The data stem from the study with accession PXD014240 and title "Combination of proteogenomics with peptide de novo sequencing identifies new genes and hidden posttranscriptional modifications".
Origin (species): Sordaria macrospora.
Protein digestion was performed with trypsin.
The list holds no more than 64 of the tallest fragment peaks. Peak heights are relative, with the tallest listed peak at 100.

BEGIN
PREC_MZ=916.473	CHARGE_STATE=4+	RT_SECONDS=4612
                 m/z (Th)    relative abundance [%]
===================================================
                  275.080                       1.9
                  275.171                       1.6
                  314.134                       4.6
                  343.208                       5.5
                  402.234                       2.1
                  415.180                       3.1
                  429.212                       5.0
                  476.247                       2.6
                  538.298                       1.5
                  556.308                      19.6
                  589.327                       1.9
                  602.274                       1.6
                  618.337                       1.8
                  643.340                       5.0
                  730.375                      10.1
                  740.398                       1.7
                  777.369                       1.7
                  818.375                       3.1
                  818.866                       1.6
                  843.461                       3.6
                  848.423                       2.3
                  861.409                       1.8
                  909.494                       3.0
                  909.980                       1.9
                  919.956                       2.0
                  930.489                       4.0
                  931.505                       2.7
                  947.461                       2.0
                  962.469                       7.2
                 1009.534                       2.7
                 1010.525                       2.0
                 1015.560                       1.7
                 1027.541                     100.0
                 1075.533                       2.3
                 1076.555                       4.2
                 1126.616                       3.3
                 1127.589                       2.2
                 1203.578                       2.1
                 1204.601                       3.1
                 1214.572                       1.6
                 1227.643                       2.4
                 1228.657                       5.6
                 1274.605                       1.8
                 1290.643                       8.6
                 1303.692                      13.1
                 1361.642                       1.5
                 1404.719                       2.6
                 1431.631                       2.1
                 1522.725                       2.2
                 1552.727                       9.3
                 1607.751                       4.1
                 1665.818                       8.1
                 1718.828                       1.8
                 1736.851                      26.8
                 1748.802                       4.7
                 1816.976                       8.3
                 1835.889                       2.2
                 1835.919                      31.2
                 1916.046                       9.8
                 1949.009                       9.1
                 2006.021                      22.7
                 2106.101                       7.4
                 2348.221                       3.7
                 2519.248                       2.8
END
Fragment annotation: 402.234 y4, 556.308 y6 +PG, 643.340 y7 +S, 730.375 y8 +S, 843.461 y9 +I, 930.489 y10 +S, 1027.541 y11 +P, 1126.616 y12 +V, 1227.643 y13 +T, 1552.727 b12, 1665.818 b13 +L, 1736.851 b14 +A, 1835.919 b15 +V, 1949.009 b16 +I, 2006.021 b17 +G, 538.298 y6-H2O, 1009.534 y11-H2O, 1010.525 y11-NH3, 1127.589 b9-H2O, 1718.828 b14-H2O, 2519.248 b22-H2O
Leading candidate: TIKPYHIYEEYDLAVIGVTTETVPSISSPGPGTK
P(correct): 0.90
Mods: none
Intensity explained: 64%
Cleavages seen: 15 of 33
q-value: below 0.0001
Source protein: 5'-nucleotidase (SMACR_07282, A0A8S8ZLE5)
Organism: Sordaria macrospora
Neutral mass: 3661.863 Da
Order not fixed by the main ion series: T1-D12, V18-E21, P29-G30, P31-K34
Likely also present: IEWLSQLNTEFQPAR, charge 2, m/z 916.47; its peaks: 343.208 y3, 429.212 b3, 618.337 y5, 848.423 y7, 962.469 y8, 1290.643 y11